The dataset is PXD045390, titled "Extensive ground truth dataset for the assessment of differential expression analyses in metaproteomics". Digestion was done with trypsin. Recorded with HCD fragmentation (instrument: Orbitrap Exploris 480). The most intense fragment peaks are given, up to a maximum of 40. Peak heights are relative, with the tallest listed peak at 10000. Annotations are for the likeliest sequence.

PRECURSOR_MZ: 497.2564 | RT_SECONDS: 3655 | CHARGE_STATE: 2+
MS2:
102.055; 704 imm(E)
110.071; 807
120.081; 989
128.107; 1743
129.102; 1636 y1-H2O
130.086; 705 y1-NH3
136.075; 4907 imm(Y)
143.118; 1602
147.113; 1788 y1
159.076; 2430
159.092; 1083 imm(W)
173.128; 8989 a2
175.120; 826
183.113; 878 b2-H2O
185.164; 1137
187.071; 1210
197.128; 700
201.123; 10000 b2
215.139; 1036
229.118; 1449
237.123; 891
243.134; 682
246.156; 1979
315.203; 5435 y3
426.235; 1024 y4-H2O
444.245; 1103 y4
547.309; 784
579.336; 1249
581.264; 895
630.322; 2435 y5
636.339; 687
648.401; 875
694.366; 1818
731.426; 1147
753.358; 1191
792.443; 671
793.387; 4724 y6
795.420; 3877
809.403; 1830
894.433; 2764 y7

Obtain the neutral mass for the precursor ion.
Neutral mass = 2 × (m/z − 1.00728) = 992.498 Da.

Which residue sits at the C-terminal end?
K, that is, lysine.

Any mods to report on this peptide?
No.

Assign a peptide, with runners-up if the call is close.
VTYWEPAK (prob. 99%)

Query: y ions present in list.
y1, y3, y4, y5, y6 and y7.

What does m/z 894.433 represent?
The signal at m/z 894.433 is annotated y7: the last 7 residues (TYWEPAK), charge 1+.

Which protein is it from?
Protease II (ptrB, Q1MJK3, Rhizobium johnstonii), residues 643 to 650 (other genes whose proteins hold it: 18).

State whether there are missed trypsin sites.
The peptide contains none.